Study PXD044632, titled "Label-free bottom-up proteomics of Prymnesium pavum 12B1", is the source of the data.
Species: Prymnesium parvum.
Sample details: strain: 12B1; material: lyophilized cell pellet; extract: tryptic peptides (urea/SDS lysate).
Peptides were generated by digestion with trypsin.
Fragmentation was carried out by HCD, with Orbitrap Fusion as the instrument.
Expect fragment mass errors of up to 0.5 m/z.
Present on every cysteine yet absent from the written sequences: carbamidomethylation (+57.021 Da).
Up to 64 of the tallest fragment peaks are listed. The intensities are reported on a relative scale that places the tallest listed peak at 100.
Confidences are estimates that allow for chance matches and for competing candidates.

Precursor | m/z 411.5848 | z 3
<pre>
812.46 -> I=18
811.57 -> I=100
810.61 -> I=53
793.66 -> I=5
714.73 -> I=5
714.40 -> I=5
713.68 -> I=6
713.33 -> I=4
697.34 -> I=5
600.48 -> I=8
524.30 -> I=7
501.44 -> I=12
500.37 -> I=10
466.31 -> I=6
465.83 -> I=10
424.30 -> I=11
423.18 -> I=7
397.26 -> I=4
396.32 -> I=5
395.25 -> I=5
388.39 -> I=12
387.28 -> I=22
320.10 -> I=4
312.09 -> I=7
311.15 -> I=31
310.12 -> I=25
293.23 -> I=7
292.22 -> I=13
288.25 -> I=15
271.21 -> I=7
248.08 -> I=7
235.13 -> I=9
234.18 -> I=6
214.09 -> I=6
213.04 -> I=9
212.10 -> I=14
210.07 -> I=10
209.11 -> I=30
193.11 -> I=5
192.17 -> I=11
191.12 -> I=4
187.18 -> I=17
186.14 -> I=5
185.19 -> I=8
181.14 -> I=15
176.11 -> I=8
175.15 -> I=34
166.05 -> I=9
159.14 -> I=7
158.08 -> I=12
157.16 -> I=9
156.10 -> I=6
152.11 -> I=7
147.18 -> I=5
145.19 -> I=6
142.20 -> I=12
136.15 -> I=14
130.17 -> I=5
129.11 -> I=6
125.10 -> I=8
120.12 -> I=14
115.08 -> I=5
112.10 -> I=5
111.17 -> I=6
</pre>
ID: LTAHPNVLVLR, probability 0.99
Mods: none; Molecular formula: C56H97N17O14; Theoretical neutral mass: 1231.7401 Da; Explained intensity: 27%; Order not fixed by the main ion series: L1-H4, P5-V7
Fragment assignments: 175.15 [y1], 288.25 [y2], 387.28 [y3], 500.37 [y4], 810.61 [y7], 423.18 [b4], 212.10 [b4^2+], 157.16 [y1-H2O], 158.08 [y1-NH3], 271.21 [y2-NH3], 187.18 [a2], 395.25 [a4]